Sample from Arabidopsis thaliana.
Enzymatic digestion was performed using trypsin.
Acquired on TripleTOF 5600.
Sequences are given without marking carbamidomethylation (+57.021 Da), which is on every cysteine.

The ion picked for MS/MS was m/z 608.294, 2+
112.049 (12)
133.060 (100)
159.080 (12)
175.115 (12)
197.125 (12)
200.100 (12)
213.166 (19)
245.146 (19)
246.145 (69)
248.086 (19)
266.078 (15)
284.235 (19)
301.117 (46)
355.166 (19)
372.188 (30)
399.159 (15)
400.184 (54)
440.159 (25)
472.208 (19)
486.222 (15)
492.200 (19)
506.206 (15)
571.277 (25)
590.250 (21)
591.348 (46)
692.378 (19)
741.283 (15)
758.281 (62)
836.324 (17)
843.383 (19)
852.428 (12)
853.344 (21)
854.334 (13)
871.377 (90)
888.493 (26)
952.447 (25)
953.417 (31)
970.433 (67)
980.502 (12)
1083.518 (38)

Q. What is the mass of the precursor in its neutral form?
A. 1214.573 Da, i.e. (m/z − 1.00728) × 2.

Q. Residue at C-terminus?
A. Asparagine, N.

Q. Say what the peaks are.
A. 133.060 y1, 246.145 y2, 301.117 b3, 372.188 a4, 400.184 b4, 741.283 b7-NH3, 758.281 b7, 843.383 a8, 854.334 b8-NH3, 871.377 b8, 952.447 b9-H2O, 953.417 b9-NH3, 970.433 b9, 1083.518 b10

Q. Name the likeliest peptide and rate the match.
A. DANVDDQIVLN 99%

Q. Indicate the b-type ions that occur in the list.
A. b3, b4, b7, b8, b9 and b10.

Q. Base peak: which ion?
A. You are looking at y1 at m/z 133.060, which corresponds to the last residue (N), charge 1+.

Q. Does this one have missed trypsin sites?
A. There are none.

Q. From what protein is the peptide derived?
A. Large ribosomal subunit protein bL21c (RPL21, P51412), residues 126 to 136 (other genes whose proteins hold it: 3).